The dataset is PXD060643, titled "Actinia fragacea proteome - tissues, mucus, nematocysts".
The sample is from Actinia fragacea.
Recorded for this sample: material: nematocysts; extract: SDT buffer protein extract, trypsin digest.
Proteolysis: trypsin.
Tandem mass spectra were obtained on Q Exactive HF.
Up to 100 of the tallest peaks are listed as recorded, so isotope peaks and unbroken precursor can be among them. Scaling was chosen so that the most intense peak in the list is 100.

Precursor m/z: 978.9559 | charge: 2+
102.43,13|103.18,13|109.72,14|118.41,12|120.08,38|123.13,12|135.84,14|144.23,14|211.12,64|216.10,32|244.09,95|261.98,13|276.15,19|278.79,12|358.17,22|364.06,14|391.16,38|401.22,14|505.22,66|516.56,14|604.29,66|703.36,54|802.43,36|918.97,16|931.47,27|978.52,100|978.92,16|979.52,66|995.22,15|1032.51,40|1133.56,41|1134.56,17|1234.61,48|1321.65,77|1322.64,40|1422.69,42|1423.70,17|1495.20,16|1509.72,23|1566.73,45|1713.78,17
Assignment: NEFGSTSTTTEVVVNDKE, firm, 99%
PTMs: none; Elemental formula: C81H129N21O35; Monoisotopic mass: 1955.8960 Da; Error: +0.6 ppm; Bonds covered: 15 of 17; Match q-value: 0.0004; Protein match: Titin-like isoform X3 (LOC116288075, A0A6P8HDK5); Neutral mass: 1955.897 Da; Cleavage: one end was not made by the enzyme; Order not fixed by the main ion series: N1-E2, K17-E18
Identified fragments: 120.08 [F immonium], 216.10 [a2], 244.09 [b2], 276.15 [y2], 358.17 [int(NDK)], 391.16 [b3], 505.22 [y4], 604.29 [y5], 703.36 [y6], 802.43 [y7], 931.47 [y8], 1032.51 [y9], 1133.56 [y10], 1134.56 [y10 iso1], 1234.61 [y11], 1321.65 [y12], 1322.64 [y12 iso1], 1422.69 [y13], 1423.70 [y13 iso1], 1509.72 [y14], 1566.73 [b15]